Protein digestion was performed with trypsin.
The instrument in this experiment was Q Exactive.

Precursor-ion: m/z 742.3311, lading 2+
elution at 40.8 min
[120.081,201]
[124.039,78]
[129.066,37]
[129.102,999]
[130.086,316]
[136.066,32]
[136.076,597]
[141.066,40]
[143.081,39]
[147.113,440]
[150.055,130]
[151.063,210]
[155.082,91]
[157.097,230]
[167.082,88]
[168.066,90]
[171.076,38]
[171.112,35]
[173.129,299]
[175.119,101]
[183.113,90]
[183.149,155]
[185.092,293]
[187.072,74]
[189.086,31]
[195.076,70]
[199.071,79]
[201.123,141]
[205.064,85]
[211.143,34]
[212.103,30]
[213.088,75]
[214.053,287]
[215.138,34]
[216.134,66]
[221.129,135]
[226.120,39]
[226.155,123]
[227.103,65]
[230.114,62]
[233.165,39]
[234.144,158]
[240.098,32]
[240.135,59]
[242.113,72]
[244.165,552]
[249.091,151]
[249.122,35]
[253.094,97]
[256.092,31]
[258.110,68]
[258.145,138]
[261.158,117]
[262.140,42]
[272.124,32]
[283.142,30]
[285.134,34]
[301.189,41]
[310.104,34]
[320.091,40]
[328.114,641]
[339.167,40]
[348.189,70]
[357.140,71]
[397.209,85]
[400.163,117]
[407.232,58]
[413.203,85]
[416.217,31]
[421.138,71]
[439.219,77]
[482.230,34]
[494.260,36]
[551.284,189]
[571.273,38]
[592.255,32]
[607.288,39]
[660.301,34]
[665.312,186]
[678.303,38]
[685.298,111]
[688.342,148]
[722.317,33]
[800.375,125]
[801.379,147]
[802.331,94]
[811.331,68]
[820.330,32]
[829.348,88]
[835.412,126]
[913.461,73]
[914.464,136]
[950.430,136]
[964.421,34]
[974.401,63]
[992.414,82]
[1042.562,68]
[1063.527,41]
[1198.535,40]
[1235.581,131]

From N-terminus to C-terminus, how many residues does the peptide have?
Length: 13 residues.

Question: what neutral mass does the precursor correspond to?
Result 1482.648 Da; calc: (m/z − 1.00728) × 2.

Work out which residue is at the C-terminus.
Lysine, i.e. K.

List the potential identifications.
TM[Oxidation]GDIDFHGSYPK
Probability correct: 0.99
Close rivals: none

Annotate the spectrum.
120.081 [immonium F], 129.102 [y1-H2O], 130.086 [y1-NH3], 136.076 [immonium Y], 147.113 [y1], 185.092 [b2-CH4SO], 226.155 [y2-H2O], 242.113 [b3-CH4SO], 244.165 [y2], 249.091 [b2], 320.091 [int M[Oxidation]GD], 357.140 [b4-CH4SO], 400.163 [int DFH], 407.232 [y3], 421.138 [b4], 494.260 [y4], 551.284 [y5], 688.342 [y6], 835.412 [y7], 950.430 [y8], 1063.527 [y9], 1235.581 [y11]

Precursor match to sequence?
The calculated m/z comes out at 742.3297, for an error of +1.8 ppm.